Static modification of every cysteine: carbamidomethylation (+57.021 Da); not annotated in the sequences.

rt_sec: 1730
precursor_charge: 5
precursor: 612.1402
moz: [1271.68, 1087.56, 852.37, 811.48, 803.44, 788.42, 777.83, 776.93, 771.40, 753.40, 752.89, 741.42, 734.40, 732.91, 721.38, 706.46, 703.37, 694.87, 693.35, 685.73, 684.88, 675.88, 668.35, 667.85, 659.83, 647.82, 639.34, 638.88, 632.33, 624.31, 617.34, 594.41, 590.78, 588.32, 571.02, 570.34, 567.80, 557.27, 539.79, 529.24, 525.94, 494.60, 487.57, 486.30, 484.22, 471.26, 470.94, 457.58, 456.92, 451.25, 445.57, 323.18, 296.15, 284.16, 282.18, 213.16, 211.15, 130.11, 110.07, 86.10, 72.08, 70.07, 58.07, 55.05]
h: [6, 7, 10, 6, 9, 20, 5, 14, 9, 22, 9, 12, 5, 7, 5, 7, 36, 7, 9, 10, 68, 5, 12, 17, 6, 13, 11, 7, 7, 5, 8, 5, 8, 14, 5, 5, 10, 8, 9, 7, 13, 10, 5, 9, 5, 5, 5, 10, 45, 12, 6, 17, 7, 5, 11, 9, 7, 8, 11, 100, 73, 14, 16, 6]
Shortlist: {"IHDKNLNIWEAAVALPLAFHSVMPNKK": 0.90}
Formula: C141H222N38O36S
Theoretical neutral mass: 3055.6430 Da
Precursor error: +7.1 ppm
Explained intensity: 61%
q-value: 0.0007
Precursor neutral mass: 3055.665 Da
Peak identities: 70.07 Imm-P, 72.08 Imm-V, 86.10 Imm-L/I, 110.07 Imm-H, 211.15 internal LP, 296.15 b5-NH3(2+), 445.57 b11(3+), 456.92 y12(3+), 471.26 internal DKNL, 486.30 y4, 525.94 b14(3+), 567.80 b9(2+), 617.34 y5, 632.33 b10(2+), 667.85 b11(2+), 675.88 y12-H2O(2+), 684.88 y12(2+), 703.37 b12(2+), 732.91 y13-NH3(2+), 741.42 y13(2+), 752.89 b13(2+), 776.93 y14(2+), 788.42 b14(2+), 803.44 y7, 1087.56 y9, 1271.68 y11

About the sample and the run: Proteins were proteolysed with trypsin. Fragmentation = CID.